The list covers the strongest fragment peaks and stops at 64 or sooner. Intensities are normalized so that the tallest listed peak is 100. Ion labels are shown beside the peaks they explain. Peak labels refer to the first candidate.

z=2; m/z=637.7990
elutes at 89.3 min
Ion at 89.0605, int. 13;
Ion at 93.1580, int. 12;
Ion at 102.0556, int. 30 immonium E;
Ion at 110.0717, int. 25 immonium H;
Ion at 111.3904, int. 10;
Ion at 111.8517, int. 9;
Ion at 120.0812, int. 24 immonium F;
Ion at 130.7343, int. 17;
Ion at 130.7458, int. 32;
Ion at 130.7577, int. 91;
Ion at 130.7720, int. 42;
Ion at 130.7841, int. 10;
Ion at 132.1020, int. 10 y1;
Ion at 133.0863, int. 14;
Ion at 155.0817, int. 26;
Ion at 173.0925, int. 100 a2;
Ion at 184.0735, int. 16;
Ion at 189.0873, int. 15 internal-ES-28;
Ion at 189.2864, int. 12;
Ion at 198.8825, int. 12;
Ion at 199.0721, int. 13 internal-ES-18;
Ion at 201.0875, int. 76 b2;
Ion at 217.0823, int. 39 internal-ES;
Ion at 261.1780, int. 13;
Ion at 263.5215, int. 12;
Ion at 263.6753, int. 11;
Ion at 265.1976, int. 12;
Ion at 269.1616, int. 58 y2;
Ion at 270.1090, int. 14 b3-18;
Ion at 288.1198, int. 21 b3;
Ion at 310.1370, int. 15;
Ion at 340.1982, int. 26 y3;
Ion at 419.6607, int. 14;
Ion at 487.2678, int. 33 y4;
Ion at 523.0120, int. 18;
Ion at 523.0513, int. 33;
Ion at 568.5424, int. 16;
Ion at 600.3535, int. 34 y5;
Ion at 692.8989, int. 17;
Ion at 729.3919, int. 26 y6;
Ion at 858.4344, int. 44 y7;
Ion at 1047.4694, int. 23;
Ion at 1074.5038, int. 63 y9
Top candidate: AESEEEIFAHL, 99%
Mods: none | Formula: C56H83N13O21 | Calculated monoisotopic mass: 1273.5826 Da | Mass error: +0.6 ppm | Protein's organism: Homo sapiens | Observed mass: 1273.583 Da | Order taken from the database: A1-E2

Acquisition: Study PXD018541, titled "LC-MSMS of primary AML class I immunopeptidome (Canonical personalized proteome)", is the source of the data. Species: Homo sapiens. Experimental condition: material: leukemic blasts; clinical group: acute myeloid leukemia; extract: MHC class I peptides. No protease step here; the peptides were measured undigested. Which instrument? Q Exactive HF.